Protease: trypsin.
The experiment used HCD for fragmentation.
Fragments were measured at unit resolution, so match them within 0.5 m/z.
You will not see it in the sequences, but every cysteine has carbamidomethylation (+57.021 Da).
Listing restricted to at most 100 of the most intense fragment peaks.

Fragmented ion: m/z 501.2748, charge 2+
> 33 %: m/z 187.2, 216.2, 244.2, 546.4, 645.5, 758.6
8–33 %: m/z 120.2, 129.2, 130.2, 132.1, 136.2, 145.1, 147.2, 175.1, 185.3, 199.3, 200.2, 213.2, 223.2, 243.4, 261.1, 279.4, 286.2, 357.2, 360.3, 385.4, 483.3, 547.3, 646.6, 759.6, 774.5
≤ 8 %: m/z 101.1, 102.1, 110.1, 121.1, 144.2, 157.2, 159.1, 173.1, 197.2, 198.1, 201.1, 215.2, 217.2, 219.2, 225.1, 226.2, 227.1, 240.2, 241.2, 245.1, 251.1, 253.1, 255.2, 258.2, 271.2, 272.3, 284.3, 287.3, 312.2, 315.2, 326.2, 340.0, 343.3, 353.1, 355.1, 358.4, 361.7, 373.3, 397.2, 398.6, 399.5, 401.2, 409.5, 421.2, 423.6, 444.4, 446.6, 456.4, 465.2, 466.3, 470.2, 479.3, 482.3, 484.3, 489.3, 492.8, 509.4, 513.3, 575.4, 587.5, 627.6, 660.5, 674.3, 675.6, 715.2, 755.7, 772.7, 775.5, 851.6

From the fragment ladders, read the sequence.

The uncharged mass of the precursor at m/z 501.2748 (2+) is 1000.535 Da.

With water plus a proton (19.018) as the starting point, the y ladder from the C-terminus reads:
y1 147.2: +128.2 = K/Q
y2 261.1: +113.9 = N
y3 360.3: +99.2 = V
y4 489.3: +129.0 = E
y5 546.4: +57.1 = G
y6 645.5: +99.1 = V
y7 758.6: +113.1 = L/I
MH+ minus the last y ion: 242.9 = a gap that fits D + K/Q, or E + N, or G + W, or R + S (order open)

The b-ion series, read from the N-terminus, with a start of 1.007 (one proton):
b2 244.2: +243.2 = a gap that fits D + K/Q, or E + N, or G + W, or R + S (order open)
b3 357.2: +113.0 = L/I
b4 456.4: +99.2 = V
b5 513.3: +56.9 = G

Partial sequence: <gap 243.2>LVGEVN(K/Q). I and L are not distinguished.

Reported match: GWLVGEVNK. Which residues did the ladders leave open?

243.2 Da is GW, whose residues add up to 243.101.
The peptide's calculated mass is 1000.534 Da.

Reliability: 0.99
Fragment ions: y1-H2O = 129.2, y1 = 147.2, immonium W = 159.1, a2 = 216.2, b2-H2O = 226.2, b2 = 244.2, y2 = 261.1, b3 = 357.2, y3 = 360.3, b4 = 456.4, y4 = 489.3, b5 = 513.3, y5 = 546.4, y5 isotope = 547.3, y6 = 645.5, y6 isotope = 646.6, y7 = 758.6, y7 isotope = 759.6